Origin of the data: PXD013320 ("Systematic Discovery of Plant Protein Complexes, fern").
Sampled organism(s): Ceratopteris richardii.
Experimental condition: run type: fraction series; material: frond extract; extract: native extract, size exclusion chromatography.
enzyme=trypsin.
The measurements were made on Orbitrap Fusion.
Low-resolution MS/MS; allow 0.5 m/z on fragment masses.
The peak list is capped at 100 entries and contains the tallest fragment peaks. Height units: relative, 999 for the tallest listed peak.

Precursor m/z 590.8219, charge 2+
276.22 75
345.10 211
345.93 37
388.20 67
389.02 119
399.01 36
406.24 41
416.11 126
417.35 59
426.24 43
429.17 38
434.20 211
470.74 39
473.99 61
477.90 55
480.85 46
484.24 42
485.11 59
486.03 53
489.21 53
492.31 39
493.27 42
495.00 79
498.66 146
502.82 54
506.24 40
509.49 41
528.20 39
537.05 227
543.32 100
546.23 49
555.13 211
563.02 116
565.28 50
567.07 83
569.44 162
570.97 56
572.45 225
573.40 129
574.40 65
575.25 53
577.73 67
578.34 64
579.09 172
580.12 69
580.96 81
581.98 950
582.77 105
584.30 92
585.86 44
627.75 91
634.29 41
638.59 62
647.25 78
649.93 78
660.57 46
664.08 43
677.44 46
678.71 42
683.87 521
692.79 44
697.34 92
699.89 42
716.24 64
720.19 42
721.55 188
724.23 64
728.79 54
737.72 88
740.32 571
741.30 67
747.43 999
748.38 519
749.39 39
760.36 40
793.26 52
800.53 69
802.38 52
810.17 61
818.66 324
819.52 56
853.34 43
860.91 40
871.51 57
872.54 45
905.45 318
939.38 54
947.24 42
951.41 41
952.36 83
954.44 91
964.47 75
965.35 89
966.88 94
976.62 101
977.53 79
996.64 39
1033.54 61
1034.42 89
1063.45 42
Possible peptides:
* FGASAPAGVLYK | 99%
Molecular formula: C56H85N13O15 | Calculated mass: 1179.6288 Da | Precursor error: +0.4 ppm | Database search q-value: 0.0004 | Source protein: transketolase (KP509_24G032100, A0A8T2RVS4) | Position in protein: 785-796 | Order not shown by the fragments: P6-L10
Ion assignments: 276.22 b3 | 345.10 b4-H2O | 416.11 b5-H2O | 434.20 b5 | 581.98 prec-H2O++ | 584.30 b7-H2O | 740.32 b9-H2O | 741.30 b9-H2O 13C | 747.43 y7 | 748.38 y7 13C | 818.66 y8 | 819.52 y8 13C | 871.51 b10 | 905.45 y9 | 976.62 y10 | 977.53 y10 13C | 1033.54 y11 | 1034.42 b11